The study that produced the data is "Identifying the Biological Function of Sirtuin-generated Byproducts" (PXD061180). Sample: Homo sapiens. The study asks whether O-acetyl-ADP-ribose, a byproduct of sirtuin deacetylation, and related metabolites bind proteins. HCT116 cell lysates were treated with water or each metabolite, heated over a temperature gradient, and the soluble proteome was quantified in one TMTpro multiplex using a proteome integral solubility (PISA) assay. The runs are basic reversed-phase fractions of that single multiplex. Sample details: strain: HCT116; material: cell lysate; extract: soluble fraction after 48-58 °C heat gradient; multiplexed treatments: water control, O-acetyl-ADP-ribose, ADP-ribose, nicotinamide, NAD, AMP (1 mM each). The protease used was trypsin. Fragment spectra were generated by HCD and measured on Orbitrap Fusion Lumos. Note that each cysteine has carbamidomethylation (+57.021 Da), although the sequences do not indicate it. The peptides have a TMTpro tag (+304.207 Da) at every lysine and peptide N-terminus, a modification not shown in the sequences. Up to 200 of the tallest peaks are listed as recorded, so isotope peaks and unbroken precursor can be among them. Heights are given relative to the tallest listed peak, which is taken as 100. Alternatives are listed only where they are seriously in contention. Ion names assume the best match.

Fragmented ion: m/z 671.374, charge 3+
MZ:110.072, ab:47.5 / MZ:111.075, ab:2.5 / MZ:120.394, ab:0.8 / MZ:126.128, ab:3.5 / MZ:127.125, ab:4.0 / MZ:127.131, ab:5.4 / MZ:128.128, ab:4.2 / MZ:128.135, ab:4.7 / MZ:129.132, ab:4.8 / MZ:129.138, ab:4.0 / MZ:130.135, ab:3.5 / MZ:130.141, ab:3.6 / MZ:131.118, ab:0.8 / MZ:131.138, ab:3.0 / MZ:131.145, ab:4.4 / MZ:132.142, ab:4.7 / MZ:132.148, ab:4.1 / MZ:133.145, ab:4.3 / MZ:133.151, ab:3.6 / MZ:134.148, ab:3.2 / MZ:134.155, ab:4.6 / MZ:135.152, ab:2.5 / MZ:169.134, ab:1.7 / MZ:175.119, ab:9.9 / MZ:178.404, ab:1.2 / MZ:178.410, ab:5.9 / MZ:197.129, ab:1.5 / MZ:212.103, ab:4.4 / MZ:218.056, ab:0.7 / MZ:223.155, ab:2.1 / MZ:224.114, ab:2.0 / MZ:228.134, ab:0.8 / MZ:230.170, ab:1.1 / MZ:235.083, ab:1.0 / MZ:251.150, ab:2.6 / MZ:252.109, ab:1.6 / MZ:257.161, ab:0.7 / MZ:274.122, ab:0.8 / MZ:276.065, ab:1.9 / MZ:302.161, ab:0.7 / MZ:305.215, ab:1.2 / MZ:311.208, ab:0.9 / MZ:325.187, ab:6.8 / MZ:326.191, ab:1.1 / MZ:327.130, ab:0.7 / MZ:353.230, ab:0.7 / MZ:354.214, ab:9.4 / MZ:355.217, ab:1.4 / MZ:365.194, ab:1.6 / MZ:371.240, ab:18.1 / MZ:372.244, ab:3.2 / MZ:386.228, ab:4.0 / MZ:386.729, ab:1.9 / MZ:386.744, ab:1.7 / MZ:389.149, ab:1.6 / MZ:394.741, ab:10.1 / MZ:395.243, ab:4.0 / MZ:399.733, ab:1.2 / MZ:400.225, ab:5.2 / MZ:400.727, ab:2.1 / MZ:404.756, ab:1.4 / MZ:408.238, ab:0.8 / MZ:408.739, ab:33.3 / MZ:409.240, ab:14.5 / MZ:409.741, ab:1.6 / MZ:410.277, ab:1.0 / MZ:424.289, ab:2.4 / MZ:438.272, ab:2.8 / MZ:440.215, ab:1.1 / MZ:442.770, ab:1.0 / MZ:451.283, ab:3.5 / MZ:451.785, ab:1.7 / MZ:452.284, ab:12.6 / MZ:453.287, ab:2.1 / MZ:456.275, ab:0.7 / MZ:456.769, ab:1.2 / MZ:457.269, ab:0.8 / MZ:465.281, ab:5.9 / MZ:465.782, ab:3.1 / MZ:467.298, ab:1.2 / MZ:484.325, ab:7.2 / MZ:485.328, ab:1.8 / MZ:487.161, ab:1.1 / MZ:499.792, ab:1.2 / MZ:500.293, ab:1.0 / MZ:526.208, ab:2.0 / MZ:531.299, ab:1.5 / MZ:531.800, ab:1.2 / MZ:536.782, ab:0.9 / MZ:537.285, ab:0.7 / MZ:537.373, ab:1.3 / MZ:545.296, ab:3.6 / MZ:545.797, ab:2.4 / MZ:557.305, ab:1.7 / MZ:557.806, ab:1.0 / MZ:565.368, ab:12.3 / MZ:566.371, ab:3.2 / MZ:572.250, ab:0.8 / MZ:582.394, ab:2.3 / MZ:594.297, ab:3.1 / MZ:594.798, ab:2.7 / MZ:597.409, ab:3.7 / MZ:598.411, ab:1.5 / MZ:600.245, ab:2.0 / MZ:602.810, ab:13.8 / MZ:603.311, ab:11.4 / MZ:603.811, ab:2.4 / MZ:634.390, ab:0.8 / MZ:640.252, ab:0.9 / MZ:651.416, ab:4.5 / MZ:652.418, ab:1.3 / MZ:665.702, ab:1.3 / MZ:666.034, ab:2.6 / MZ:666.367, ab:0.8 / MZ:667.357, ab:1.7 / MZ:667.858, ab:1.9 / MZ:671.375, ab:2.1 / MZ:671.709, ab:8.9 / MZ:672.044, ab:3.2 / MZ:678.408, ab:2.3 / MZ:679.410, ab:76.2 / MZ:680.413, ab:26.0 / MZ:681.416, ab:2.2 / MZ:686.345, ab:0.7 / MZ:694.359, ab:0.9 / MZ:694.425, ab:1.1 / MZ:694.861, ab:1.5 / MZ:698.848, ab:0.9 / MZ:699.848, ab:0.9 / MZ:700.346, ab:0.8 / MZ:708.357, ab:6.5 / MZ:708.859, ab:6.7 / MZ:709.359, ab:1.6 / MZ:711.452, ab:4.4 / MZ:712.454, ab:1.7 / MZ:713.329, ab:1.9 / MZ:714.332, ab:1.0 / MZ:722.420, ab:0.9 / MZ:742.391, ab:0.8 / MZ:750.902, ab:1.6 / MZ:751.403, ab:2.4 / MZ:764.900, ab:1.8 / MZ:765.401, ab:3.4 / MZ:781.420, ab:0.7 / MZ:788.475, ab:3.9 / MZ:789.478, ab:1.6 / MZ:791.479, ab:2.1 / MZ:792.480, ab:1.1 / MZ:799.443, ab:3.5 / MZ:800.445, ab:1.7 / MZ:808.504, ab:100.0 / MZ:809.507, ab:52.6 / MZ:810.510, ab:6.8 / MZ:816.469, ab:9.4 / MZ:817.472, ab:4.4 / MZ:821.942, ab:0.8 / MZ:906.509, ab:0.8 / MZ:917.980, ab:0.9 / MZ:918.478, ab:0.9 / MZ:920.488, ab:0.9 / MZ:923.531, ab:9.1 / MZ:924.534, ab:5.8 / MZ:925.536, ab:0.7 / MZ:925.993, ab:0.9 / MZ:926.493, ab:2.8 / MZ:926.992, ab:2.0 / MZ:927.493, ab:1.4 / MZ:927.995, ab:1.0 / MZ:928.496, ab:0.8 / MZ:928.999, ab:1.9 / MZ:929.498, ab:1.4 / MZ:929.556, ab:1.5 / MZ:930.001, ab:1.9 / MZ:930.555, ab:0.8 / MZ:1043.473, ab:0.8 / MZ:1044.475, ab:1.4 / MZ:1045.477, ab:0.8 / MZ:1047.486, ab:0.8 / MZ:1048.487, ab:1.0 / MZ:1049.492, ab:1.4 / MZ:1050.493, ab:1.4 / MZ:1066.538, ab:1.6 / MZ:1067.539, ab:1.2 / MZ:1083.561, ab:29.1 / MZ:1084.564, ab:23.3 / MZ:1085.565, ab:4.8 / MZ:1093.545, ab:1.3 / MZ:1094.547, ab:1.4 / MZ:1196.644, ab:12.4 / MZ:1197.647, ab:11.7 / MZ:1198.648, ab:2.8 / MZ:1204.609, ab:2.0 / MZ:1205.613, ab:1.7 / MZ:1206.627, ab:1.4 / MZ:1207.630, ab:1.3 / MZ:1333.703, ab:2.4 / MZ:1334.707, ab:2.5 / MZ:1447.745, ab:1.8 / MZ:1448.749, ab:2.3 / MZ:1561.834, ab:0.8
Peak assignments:
- immonium H, 110.07
- immonium H isotope, 111.08
- reporter ion, 126.13
- reporter ion, 127.13
- reporter ion, 127.13
- reporter ion, 128.13
- reporter ion, 128.14
- reporter ion, 129.13
- reporter ion, 129.14
- reporter ion, 130.14
- reporter ion, 130.14
- reporter ion, 131.14
- reporter ion, 131.15
- reporter ion, 132.14
- reporter ion, 132.15
- reporter ion, 133.15
- reporter ion, 133.15
- reporter ion, 134.15
- reporter ion, 134.16
- reporter ion, 135.15
- int. PV-CO, 169.13
- y1, 175.12
- int. PV, 197.13
- int. PN, 212.10
- int. HL-CO, 223.16
- int. NH-CO, 224.11
- int. IN, 228.13
- int. HL, 251.15
- int. NH, 252.11
- y2-NH3, 257.16
- int. LC, 274.12
- int. CD, 276.07
- intact tag, 305.22
- int. PNI, 325.19
- int. PNI isotope, 326.19
- int. DPN, 327.13
- y3-H2O, 353.23
- y3-NH3, 354.21
- y3-NH3 isotope, 355.22
- int. INH, 365.19
- y3, 371.24
- y3 isotope, 372.24
- int. LCD, 389.15
- b4-H2O++, 399.73
- b4-NH3++, 400.23
- b4-NH3++ isotope, 400.73
- y7++, 404.76
- b4++, 408.74
- b4++ isotope, 409.24
- b4++ 2nd isotope, 409.74
- a1, 424.29
- int. PNII, 438.27
- int. DPNI, 440.22
- b1, 452.28
- b1 isotope, 453.29
- b5-H2O++, 456.28
- b5-NH3++, 456.77
- b5-NH3++ isotope, 457.27
- b5++, 465.28
- b5++ isotope, 465.78
- y4-NH3, 467.30
- y4, 484.33
- y4 isotope, 485.33
- int. CDPN, 487.16
- int. HLCD, 526.21
- b6-NH3++, 536.78
- b6-NH3++ isotope, 537.29
- a2, 537.37
- b6++, 545.30
- b6++ isotope, 545.80
- b2, 565.37
- b2 isotope, 566.37
- b7-NH3++, 594.30
- b7-NH3++ isotope, 594.80
- y5, 597.41
- y5 isotope, 598.41
- b7++, 602.81
- b7++ isotope, 603.31
- b7++ 2nd isotope, 603.81
- int. PNIIPV, 634.39
- a3, 651.42
- a3 isotope, 652.42
- parent-NH3+++, 665.70
- parent-NH3+++ isotope, 666.03
- parent-NH3+++ 2nd isotope, 666.37
- y11++, 667.36
- y11++ isotope, 667.86
- parent+++, 671.38
- b3, 679.41
- b3 isotope, 680.41
- b3 2nd isotope, 681.42
- y6-NH3, 694.43
- b9++, 708.36
- b9++ isotope, 708.86
- b9++ 2nd isotope, 709.36
- y6, 711.45
- y6 isotope, 712.45
- b10++, 764.90
- a4, 788.48
- a4 isotope, 789.48
- y7-NH3, 791.48
- y7-NH3 isotope, 792.48
- b4-NH3, 799.44
- b4-NH3 isotope, 800.45
- y7, 808.50
- y7 isotope, 809.51
- y7 2nd isotope, 810.51
- b4, 816.47
- b4 isotope, 817.47
- y8-NH3, 906.51
- y8, 923.53
- y8 isotope, 924.53
- y8 2nd isotope, 925.54
- b5, 929.56
- b5 isotope, 930.56
- y9-NH3, 1066.54
- y9-NH3 isotope, 1067.54
- y9, 1083.56
- y9 isotope, 1084.56
- y9 2nd isotope, 1085.57
- y10, 1196.64
- y10 isotope, 1197.65
- y10 2nd isotope, 1198.65
- b7, 1204.61
- b7 isotope, 1205.61
- b7 2nd isotope, 1206.63
- b7 3rd isotope, 1207.63
- y11, 1333.70
- y11 isotope, 1334.71
- y12, 1447.75
- y12 isotope, 1448.75
Proposed peptides:
1. FINHLCDPNIIPVR (confidence 0.99)
PTMs: only the fixed ones
Monoisotopic mass: 2011.0998 Da
Bond coverage: 12 of 13
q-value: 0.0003
Protein match: Histone-lysine N-methyltransferase EHMT2 (EHMT2, Q96KQ7)
Location: 1110-1123
Species: Homo sapiens
Neutral mass: 2011.100 Da
Order not fixed by the main ion series: P12-V13